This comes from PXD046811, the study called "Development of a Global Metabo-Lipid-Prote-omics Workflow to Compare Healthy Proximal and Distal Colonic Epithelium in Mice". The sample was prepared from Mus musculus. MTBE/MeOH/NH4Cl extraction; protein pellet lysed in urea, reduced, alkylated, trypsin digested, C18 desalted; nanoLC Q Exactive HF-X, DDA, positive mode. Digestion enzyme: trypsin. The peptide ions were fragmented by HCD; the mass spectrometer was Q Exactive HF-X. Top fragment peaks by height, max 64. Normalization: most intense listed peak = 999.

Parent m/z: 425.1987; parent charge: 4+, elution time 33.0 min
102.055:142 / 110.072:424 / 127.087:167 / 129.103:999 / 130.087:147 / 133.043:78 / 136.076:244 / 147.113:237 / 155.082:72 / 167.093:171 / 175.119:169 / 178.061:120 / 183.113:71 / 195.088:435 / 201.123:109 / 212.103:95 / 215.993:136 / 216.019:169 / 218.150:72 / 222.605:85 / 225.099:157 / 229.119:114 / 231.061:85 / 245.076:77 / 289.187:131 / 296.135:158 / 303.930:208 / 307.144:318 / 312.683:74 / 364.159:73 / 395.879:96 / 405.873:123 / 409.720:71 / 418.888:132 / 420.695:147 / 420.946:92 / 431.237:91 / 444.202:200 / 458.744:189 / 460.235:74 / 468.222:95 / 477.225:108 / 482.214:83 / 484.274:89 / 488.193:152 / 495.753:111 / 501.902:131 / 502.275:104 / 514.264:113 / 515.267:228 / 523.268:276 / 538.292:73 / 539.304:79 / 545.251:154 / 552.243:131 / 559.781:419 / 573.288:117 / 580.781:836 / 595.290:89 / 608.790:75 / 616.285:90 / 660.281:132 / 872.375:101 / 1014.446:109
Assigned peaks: E immonium at 102.06; H immonium at 110.07; y1-H2O at 129.10; y1-NH3 at 130.09; C(cam) immonium at 133.04; y1 at 147.11; a2 at 167.09; b2 at 195.09; y3^2 at 222.61; b3 at 296.14; y2 at 307.14; y6-H2O^2 at 364.16; prec-H2O^4 at 420.70; prec-NH3^4 at 420.95; y3 at 444.20; y11^3 at 468.22; b8^2 at 477.23; b4 at 482.21; y8^2 at 488.19; y12^3 at 501.90; y4 at 545.25; y9^2 at 552.24; y10^2 at 608.79; y5 at 616.29
Possible sequences:
1) GHTWLKDDEATHC(+57.02)K - high
Mods: carbamidomethylation on C13
Bond coverage: 11 of 13
Order not shown by the fragments: G1-H2